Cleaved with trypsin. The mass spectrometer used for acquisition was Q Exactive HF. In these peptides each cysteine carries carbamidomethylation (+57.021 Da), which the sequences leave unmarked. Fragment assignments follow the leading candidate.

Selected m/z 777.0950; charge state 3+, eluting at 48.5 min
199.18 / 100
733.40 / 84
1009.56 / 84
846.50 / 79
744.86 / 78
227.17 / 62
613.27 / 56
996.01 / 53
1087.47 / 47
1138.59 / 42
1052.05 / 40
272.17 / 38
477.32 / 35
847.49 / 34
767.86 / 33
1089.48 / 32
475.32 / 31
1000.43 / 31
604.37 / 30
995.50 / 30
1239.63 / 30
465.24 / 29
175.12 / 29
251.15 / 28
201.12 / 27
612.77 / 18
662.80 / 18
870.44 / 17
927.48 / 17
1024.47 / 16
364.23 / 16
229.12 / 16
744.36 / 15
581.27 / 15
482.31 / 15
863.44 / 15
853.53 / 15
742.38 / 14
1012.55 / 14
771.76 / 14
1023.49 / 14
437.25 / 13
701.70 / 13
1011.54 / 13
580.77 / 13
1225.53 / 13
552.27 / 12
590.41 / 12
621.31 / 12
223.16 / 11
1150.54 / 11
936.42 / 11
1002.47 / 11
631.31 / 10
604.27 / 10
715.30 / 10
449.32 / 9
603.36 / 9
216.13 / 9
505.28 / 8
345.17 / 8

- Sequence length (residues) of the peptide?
  The peptide has 19 residues.

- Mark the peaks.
  475.32 = y4, 604.37 = y5, 733.40 = y6, 846.50 = y7, 1009.56 = y8, 505.28 = y8^2, 1138.59 = y9, 1239.63 = y10, 870.44 = y14^2, 995.50 = y16^2, 1052.05 = y17^2, 701.70 = y17^3, 227.17 = b2, 477.32 = b4, 590.41 = b5, 742.38 = b12^2, 863.44 = b14^2, 199.18 = a2, 449.32 = a4, 216.13 = int. SK, 223.16 = int. LH-CO, 251.15 = int. LH, 345.17 = int. ESK, 364.23 = int. ILH

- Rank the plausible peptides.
  IILHIKEDQTEYLEESKIK
How sure: firm, 99%
Next best: none close
Probable co-eluting peptide: DIVHSGLDYTM[Oxidation]ER, charge 2, m/z 776.36; its peaks: 175.12 = y1, 229.12 = b2, 465.24 = b4, 552.27 = b5, 715.30 = y5, 1000.43 = y8, 1087.47 = y9